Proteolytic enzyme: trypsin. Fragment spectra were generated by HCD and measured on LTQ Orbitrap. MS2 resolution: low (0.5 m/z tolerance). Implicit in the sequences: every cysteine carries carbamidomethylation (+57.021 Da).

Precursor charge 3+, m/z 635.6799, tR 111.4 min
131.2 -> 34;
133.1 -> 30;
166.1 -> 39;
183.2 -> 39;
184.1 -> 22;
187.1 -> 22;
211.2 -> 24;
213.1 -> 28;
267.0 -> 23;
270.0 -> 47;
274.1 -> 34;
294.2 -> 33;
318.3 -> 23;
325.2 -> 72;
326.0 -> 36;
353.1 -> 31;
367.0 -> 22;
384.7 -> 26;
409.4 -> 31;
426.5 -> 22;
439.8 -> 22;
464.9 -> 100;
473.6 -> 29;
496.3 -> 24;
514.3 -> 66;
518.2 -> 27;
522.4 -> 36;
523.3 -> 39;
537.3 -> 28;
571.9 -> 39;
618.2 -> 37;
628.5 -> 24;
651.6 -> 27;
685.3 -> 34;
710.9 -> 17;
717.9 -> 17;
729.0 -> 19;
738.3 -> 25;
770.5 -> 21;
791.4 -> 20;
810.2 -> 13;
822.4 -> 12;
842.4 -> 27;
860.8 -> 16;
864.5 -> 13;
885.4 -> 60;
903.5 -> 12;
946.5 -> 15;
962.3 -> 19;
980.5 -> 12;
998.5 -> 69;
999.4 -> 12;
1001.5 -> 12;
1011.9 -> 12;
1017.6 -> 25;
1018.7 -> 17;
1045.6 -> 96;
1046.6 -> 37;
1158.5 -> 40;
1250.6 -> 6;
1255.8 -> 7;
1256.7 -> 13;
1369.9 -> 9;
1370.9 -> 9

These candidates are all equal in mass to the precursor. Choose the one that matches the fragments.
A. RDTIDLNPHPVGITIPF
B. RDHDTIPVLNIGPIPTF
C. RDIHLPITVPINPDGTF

Best fit: C

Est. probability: 0.99
Assignments:
y1+ 166.1
y2+ 267.0
b4+ 522.4
b5++ 318.3
b6++ 367.0
b8+ 946.5
b8++ 473.6
b9+ 1045.6
b9++ 523.3
b10++ 571.9
b11+ 1255.8
b11++ 628.5
b12+ 1369.9
b12++ 685.3
b14++ 791.4
y5-H2O+ 518.2
y8-H2O+ 842.4
b8-H2O++ 464.9
b9-H2O++ 514.3
b9+ iso1 1046.6
b12+ iso1 1370.9